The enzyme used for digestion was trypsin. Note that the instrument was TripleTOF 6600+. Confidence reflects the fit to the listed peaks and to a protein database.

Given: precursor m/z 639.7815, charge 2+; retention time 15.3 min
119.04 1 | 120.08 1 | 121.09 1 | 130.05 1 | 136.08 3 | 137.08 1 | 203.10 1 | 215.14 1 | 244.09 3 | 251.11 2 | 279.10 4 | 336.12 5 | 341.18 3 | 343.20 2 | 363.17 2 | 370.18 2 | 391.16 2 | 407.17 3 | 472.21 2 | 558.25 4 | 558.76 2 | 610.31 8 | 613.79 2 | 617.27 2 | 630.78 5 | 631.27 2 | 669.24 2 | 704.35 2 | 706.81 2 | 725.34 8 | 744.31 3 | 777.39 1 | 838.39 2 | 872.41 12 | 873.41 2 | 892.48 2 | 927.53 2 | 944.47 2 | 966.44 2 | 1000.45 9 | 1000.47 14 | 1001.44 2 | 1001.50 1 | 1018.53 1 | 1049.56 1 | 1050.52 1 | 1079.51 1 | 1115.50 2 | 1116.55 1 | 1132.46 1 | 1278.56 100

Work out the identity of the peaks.
prec+ at 1278.56 | y8+ at 1000.47 | y6+ at 872.41 | y4+ at 610.31 | y5+ at 725.34 | prec-H2O++ at 630.78 | b3+ at 336.12 | b2+ at 279.10 | y9++ at 558.25 | Imm-Y at 136.08 | internal-DGA at 244.09 | a2+ at 251.11 | b6+ at 669.24 | prec-NH3++ at 631.27 | y5++ at 363.17 | internal-DGAF at 391.16 | y9+ at 1115.50 | Imm-F at 120.08 | b9+ at 1132.46

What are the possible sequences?
YDGAFDC(cam)FRK [99%]

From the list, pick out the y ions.
y4, y5, y6, y8 and y9.